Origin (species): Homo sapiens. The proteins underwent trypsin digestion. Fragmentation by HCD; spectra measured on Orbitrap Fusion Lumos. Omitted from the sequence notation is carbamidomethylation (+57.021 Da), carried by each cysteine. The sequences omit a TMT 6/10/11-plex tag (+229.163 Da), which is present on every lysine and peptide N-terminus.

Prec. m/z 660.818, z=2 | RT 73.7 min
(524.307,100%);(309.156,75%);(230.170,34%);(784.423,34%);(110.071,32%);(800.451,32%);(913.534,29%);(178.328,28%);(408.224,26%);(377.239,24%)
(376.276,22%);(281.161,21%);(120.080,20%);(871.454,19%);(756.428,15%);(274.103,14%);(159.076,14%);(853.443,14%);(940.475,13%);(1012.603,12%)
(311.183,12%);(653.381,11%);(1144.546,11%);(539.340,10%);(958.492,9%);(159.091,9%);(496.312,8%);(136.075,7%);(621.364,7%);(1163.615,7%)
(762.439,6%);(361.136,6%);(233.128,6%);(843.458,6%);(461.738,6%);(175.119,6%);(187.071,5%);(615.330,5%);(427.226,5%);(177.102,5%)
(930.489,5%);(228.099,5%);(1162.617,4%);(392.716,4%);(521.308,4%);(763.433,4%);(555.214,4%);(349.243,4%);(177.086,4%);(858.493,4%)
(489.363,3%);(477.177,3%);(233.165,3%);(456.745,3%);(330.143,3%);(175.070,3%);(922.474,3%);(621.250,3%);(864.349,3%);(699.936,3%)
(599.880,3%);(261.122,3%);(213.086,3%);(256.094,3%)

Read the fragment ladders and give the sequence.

The precursor is at m/z 660.818, its charge is 2+, and its neutral mass is 1319.621 Da.

The b ions, taken from the N-terminus, build up from a proton (1.007):
b1 377.239: +376.232 = F with the terminal +229.16
b2 524.307: +147.068 = F
b3 621.364: +97.057 = P
b4 784.423: +163.059 = Y
b5 871.454: +87.031 = S
b6 958.492: +87.038 = S
b8 1144.546: +186.054 = a gap that could be A + D, or E + G
What remains between the final b ion and the whole peptide (MH+, less water)? 158.07 = a gap that could be A + S, or G + T

Result: FFPYSS[186.054][158.07], incomplete where a mass is shown.

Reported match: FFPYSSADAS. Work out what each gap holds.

AD weighs 186.064, for the gap of 186.054.
AS weighs 158.069, for the gap of 158.07.
Its calculated mass is 1319.624 Da, and the precursor gives 1319.621.

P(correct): 99%
Peaks accounted for: 177.09 [y2], 377.24 [b1], 524.31 [b2], 621.36 [b3], 784.42 [b4], 871.45 [b5], 958.49 [b6], 1144.55 [b8], 159.08 [y2-H2O], 274.10 [y3-H2O], 853.44 [b5-H2O], 940.48 [b6-H2O], 349.24 [a1], 496.31 [a2], 756.43 [a4], 843.46 [a5], 930.49 [a6], 361.14 [int(SSAD)], 621.25 [int(PYSSAD)], 120.08 [Imm-F], 136.08 [Imm-Y], 230.17 [cleaved tag]